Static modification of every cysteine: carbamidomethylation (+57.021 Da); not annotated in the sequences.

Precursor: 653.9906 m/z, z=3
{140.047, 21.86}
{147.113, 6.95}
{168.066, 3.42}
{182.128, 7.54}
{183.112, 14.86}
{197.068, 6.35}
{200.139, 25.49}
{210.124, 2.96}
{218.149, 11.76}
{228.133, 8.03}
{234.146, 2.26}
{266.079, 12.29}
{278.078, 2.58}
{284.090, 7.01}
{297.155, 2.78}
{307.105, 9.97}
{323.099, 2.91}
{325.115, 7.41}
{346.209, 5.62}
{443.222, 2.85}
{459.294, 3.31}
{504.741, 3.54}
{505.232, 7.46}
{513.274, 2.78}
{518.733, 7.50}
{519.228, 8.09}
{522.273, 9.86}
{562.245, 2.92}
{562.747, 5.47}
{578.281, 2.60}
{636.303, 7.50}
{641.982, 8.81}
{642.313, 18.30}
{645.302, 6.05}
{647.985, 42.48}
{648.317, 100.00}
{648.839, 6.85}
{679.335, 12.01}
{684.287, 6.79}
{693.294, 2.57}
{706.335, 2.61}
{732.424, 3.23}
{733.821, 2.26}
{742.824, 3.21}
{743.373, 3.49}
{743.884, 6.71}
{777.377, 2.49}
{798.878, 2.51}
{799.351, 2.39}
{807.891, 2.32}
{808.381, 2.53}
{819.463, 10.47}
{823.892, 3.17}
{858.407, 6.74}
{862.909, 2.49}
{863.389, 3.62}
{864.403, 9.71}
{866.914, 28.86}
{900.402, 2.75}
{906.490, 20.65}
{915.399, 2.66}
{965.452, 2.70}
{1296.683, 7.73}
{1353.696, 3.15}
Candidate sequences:
#1 QVSCKGEGAHSSSSVLQAK (0.99)
Modifications: only the fixed ones | Chemical formula: C79H134N26O30S | Calculated mass: 1958.9480 Da | Source protein: WD repeat-containing protein 54 beta-propeller domain-containing protein (NEMVEDRAFT_v1g166198, A7S438) | Protein positions: 57-75 | Protein's organism: Nematostella vectensis
Ion assignments: precursor-NH3^3+ at 648.317, precursor-H2O^3+ at 647.985, y17^2+ at 866.914, a2 at 200.139, y9 at 906.490, b6-H2O at 642.313, y14^2+ at 679.335, y2 at 218.149, y8 at 819.463, y10^2+ at 522.273, b10-NH3^2+ at 519.228, b2 at 228.133, b10-H2O^2+ at 518.733, y1 at 147.113, y17-NH3^2+ at 858.407, y3 at 346.209, b11-NH3^2+ at 562.747, b17-NH3^2+ at 863.389, y15^2+ at 743.373, y4 at 459.294, y7 at 732.424, b15-NH3^2+ at 742.824, b2-H2O at 210.124, b11-H2O^2+ at 562.245, b3-H2O at 297.155, y10-H2O^2+ at 513.274, b9-NH3 at 900.402, y17^3+ at 578.281, b14-NH3^2+ at 693.294, b16-H2O^2+ at 798.878, b17-H2O^2+ at 862.909, b16^2+ at 807.891

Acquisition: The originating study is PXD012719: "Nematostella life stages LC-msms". Taxon: Nematostella vectensis. Digestion protease: trypsin. The instrument in this experiment was Q Exactive; ions were fragmented by HCD.